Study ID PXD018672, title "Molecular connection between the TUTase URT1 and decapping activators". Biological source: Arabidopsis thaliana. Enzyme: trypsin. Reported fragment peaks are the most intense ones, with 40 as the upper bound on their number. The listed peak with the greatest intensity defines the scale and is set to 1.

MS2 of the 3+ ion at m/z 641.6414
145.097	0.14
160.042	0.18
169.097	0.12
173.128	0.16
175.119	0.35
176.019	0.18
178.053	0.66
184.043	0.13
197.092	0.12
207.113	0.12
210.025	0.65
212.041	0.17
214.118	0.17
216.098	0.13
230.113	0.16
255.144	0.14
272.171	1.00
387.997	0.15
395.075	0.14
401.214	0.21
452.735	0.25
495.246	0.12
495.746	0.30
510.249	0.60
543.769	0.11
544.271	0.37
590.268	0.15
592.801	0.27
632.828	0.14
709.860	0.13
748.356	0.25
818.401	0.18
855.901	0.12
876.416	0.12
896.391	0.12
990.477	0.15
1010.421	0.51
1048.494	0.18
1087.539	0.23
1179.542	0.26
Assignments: y1 at 175.119, y3 at 401.214, y7 at 818.401, y9 at 1048.494, y10 at 1179.542, y10(2+) at 590.268, b2 at 214.118, b5 at 544.271, b2-17 at 197.092
Putative peptide: VNTQTSIMTEDSSKPER 0.90
Modifications: none; Chemical formula: C77H131N23O32S; Intensity explained: 21%; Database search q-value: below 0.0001; Order not shown by the fragments: V1-N2, T3-T5, S6-I7, T9-E10, D11-K14, P15-E16